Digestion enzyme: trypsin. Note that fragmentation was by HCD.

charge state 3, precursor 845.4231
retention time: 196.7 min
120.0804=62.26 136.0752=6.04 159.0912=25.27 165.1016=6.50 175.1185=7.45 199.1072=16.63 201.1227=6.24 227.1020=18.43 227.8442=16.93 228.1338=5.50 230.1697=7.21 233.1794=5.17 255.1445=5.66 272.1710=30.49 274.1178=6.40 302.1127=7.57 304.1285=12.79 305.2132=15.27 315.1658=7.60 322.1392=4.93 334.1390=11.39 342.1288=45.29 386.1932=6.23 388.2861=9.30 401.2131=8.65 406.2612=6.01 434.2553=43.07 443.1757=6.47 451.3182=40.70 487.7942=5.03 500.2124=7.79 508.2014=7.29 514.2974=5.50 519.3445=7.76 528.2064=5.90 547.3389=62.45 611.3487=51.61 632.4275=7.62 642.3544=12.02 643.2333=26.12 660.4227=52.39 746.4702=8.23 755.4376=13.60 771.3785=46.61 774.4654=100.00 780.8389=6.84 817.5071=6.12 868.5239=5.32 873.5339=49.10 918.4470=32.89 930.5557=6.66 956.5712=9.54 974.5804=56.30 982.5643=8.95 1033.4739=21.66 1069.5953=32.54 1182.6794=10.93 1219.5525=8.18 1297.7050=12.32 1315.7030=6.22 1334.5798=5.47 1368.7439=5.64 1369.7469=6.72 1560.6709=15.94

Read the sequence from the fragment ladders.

Precursor m/z = 845.4231, charge = 3+, neutral mass = 2533.247 Da.

From the C-terminus, the y series, with water plus one proton (19.018) as its origin:
y1 451.3182: +432.3004 = K(+304.21)
y2 611.3487: +160.0305 = C(+57.02)
y3 771.3785: +160.0298 = C(+57.02)
y4 918.4470: +147.0685 = F
y5 1033.4739: +115.0269 = D
y6 1219.5525: +186.0786 = W
y7 1334.5798: +115.0273 = D
y9 1560.6709: +226.0911 = possibly E + P
Taking the last y ion from MH+ leaves 973.58 = an unresolved gap

b series, reading in from the N-terminus, initial value a proton (1.007):
b1 434.2553: +433.2480 = E with the terminal +304.21
b2 547.3389: +113.0836 = L/I
b3 660.4227: +113.0838 = L/I
b4 774.4654: +114.0427 = N
b5 873.5339: +99.0685 = V
b6 974.5804: +101.0465 = T
b 1315.7030: +341.1226 = an unresolved gap

So far the sequence reads [TMTpro]-ELLNVT{226.0911}DWDFC[Carbamidomethyl]C[Carbamidomethyl]K[TMTpro], with masses in place of the unread parts. Each L may be isoleucine.

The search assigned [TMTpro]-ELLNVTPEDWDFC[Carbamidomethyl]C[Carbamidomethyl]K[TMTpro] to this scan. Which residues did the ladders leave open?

226.0911: PE, 226.095 by calculation
Its calculated mass is 2533.248 Da, and the precursor gives 2533.247.

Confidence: 99%
Fragment matches:
y1	451.3182
y2	611.3487
y3	771.3785
y3^2	386.1932
y4	918.4470
y5	1033.4739
y6	1219.5525
y7	1334.5798
y9	1560.6709
y9^2	780.8389
b1	434.2553
b2	547.3389
b3	660.4227
b4	774.4654
b5	873.5339
b6	974.5804
b9	1315.7030
b6-18	956.5712
a1	406.2612
a2	519.3445
a3	632.4275
a4	746.4702
TP internal	199.1072
VT internal	201.1227
PE internal	227.1020
LN internal	228.1338
DW-28 internal	274.1178
DW internal	302.1127
NVT internal	315.1658
PED internal	342.1288
TPED internal	443.1757
PEDW internal	528.2064
PEDWD internal	643.2333
Imm-F	120.0804
Imm-W	159.0912
tag ion	305.2132